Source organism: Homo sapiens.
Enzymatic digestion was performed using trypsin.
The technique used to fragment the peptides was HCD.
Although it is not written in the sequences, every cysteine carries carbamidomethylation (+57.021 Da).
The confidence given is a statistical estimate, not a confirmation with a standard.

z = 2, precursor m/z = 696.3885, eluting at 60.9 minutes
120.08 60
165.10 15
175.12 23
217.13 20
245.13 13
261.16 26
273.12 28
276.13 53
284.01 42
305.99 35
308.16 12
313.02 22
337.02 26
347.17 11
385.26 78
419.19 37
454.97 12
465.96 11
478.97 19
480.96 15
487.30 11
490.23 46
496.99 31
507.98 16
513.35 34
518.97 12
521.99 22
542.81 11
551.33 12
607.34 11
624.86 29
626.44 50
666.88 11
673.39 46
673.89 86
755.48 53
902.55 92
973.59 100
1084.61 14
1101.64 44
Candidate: (ac)-TFQAFELKPLR
P(correct): 99%
PTMs: acetylation on the N-terminus; Chemical formula: C66H102N16O17; Cleavages seen: 9 of 10; Precursor neutral mass: 1390.762 Da; Order taken from the database: P9-L10
Ions assigned: 120.08 (immonium F), 175.12 (y1), 273.12 (b2-18), 276.13 (int. FQ), 347.17 (int. FQA), 385.26 (y3), 419.19 (b3), 487.30 (y8^2), 490.23 (b4), 513.35 (y4), 542.81 (y9-17^2), 551.33 (y9^2), 624.86 (y10^2), 626.44 (y5), 755.48 (y6), 902.55 (y7), 973.59 (y8), 1084.61 (y9-17), 1101.64 (y9)